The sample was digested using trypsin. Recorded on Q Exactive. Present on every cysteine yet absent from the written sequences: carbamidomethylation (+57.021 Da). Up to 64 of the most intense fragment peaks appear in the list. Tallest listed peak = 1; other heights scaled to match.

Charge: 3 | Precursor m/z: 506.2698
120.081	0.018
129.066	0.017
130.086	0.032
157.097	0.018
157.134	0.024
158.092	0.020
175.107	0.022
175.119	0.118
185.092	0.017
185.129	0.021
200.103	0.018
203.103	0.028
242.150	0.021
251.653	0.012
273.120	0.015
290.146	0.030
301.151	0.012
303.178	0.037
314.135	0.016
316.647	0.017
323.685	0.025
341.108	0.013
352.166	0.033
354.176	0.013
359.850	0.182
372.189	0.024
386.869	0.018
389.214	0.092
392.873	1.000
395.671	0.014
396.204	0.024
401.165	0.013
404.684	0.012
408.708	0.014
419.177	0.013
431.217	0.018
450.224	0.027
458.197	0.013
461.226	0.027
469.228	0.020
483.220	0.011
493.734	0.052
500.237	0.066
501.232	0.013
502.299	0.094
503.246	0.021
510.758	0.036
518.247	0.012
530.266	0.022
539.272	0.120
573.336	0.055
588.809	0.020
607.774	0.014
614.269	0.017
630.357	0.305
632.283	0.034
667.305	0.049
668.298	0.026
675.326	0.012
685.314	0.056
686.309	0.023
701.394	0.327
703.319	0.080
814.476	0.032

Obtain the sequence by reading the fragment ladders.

Precursor m/z 506.2698, charge 3+, neutral mass 1515.788 Da.

Here is the y series, read from the C-terminus and starting from water plus a proton (19.018):
y1 175.119: +156.101 = R
y2 290.146: +115.027 = D
y3 389.214: +99.068 = V
y4 502.299: +113.085 = L/I
y5 573.336: +71.037 = A
y6 630.357: +57.021 = G
y7 701.394: +71.037 = A
y8 814.476: +113.082 = L/I
Gap from the last y ion to MH+: 702.32 = residues left unassigned

Start at 1.007 (a proton) and follow the b series from the N-terminus:
b2 203.103: +202.096 = possibly A + M, or T + T
b4 419.177: +216.074 = possibly D + T, or E + S
b5 518.247: +99.070 = V
b6 632.283: +114.036 = N
b7 703.319: +71.036 = A

These steps get as far as (202.096 Da)(216.074 Da)VNALAGALVDR, leaving the gaps open. I and L are not distinguished.

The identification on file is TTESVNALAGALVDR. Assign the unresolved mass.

Gap 202.096 -> TT (202.095)
Gap 216.074 -> ES (216.075)
Peptide mass: 1515.789 Da (calculated).

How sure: confident
Marked peaks: [(175.119, "y1"), (290.146, "y2"), (389.214, "y3"), (502.299, "y4"), (251.653, "y4++"), (573.336, "y5"), (630.357, "y6"), (701.394, "y7"), (814.476, "y8"), (203.103, "b2"), (419.177, "b4"), (518.247, "b5"), (632.283, "b6"), (703.319, "b7"), (158.092, "y1-NH3"), (273.120, "y2-NH3"), (372.189, "y3-NH3"), (185.092, "b2-H2O"), (314.135, "b3-H2O"), (401.165, "b4-H2O"), (500.237, "b5-H2O"), (685.314, "b7-H2O"), (175.107, "a2"), (675.326, "a7"), (129.066, "int AG"), (157.134, "int AL-CO"), (185.129, "int AL"), (200.103, "int AGA"), (242.150, "int LAG"), (301.151, "int SVN")]